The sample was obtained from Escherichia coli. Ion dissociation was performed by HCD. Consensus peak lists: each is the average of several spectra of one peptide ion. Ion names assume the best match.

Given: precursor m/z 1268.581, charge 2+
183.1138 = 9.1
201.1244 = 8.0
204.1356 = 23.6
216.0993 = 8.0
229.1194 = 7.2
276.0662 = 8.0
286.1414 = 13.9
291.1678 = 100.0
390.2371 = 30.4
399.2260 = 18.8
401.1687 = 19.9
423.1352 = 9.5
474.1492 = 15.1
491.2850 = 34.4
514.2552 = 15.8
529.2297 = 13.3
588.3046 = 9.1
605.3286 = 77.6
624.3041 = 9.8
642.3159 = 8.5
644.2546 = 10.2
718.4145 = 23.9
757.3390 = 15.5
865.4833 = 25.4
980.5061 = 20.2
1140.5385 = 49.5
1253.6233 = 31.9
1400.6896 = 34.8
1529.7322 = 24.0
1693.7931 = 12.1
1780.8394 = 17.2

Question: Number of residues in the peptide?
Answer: Length: 22 residues.

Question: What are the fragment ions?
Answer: 291.1678 -> y3 | 605.3286 -> y6 | 1140.5385 -> y10 | 1400.6896 -> y12 | 491.2850 -> y5 | 1253.6233 -> y11 | 390.2371 -> y4 | 865.4833 -> y8 | 1529.7322 -> y13 | 718.4145 -> y7 | 204.1356 -> y2 | 980.5061 -> y9 | 401.1687 -> int(GIDD) | 399.2260 -> b4 | 514.2552 -> b5 | 757.3390 -> b7 | 474.1492 -> int(DDQD) | 286.1414 -> int(GID) | 624.3041 -> b6-H2O | 423.1352 -> int(C[Carbamidomethyl]DF) | 588.3046 -> y6-NH3 | 183.1138 -> int(TV-H2O) | 642.3159 -> b6 | 216.0993 -> int(NT) | 201.1244 -> int(TV) | 276.0662 -> int(C[Carbamidomethyl]D) | 229.1194 -> int(ID)

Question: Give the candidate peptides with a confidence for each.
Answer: IGIDDQDSYEFLC[Carbamidomethyl]DFINTVSGK
Chance of being right: 99%

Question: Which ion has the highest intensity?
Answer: m/z 291.1678 corresponds to y3, i.e. the last 3 residues (SGK), charge 1+.

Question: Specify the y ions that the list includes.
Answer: y2, y3, y4, y5, y6, y7, y8, y9, y10, y11, y12 and y13.

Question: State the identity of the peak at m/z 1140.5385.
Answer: The peak at m/z 1140.5385 belongs to y10, i.e. the last 10 residues (CDFINTVSGK), charge 1+.